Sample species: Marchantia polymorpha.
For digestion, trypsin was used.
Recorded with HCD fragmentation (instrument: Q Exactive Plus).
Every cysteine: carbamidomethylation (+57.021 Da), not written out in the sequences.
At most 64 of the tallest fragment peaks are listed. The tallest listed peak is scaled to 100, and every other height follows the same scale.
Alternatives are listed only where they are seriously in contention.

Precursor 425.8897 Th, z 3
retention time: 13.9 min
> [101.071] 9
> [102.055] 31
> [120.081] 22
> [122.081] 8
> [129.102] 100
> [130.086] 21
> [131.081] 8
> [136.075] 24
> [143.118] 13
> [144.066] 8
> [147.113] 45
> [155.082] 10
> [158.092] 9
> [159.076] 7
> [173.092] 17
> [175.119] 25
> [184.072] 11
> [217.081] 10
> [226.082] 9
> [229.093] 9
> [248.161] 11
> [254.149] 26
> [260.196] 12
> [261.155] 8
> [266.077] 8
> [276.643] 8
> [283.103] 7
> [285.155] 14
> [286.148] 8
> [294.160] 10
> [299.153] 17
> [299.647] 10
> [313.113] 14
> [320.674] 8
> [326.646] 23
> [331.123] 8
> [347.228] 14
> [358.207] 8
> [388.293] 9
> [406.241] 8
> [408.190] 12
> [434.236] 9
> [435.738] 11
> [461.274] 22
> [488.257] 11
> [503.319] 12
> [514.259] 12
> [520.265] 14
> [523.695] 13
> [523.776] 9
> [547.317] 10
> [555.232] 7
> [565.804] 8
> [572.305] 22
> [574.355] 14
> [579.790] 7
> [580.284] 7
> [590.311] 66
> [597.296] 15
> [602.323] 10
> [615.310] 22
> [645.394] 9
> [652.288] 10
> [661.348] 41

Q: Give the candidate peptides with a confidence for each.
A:
* VKGDNTAENSLK (0.99)

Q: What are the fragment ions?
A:
- 102.06: immonium E
- 129.10: y1-H2O
- 130.09: y1-NH3
- 147.11: y1
- 260.20: y2
- 299.15: b6-H2O++
- 299.65: b6-NH3++
- 313.11: int(DNT-H2O)
- 331.12: int(DNT)
- 347.23: y3
- 461.27: y4
- 514.26: b5
- 572.31: y5-H2O
- 579.79: y11-H2O++
- 580.28: y11-NH3++
- 590.31: y5
- 597.30: b6-H2O
- 615.31: b6
- 661.35: y6